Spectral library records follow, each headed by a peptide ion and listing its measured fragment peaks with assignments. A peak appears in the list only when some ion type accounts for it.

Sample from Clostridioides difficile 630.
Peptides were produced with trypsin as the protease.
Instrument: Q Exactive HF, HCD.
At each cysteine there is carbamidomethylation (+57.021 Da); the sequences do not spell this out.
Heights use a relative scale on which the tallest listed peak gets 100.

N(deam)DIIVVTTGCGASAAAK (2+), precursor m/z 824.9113
129.103	32	y(1)-H2O
130.086	17	y(1)-NH3
147.113	17	y(1)
171.149	6	internal VV-CO
199.145	5	internal VV
199.182	6	internal II-CO
213.160	10	internal IV
216.098	5	internal GAS
218.151	10	y(2)
227.176	16	internal II
231.061	30	b(2)
316.152	36	a(3)
344.146	100	b(3)
360.222	6	y(4)
447.259	9	y(5)
457.231	57	b(4)
528.306	22	a(5)
556.297	39	b(5)
575.315	10	y(7)
655.369	6	b(6)
792.368	50	y(9)
893.416	42	y(10)
994.465	85	y(11)
1093.532	75	y(12)
1192.603	54	y(13)
ID confidence: 0.98

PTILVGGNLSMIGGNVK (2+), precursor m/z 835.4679
129.103	19	y(1)-H2O
147.113	6	y(1)
171.112	11	a(2)
181.098	29	b(2)-H2O
199.108	26	b(2)
294.182	43	b(3)-H2O
312.192	46	b(3)
397.282	14	a(4)
425.270	29	b(4)
474.269	26	y(5)
587.355	6	y(6)
718.394	7	y(7)
805.428	13	y(8)
1089.570	19	y(11)
1146.589	100	y(12)
1245.647	55	y(13)
1358.750	17	y(14)
1407.721	6	b(15)-NH3
ID confidence: 0.99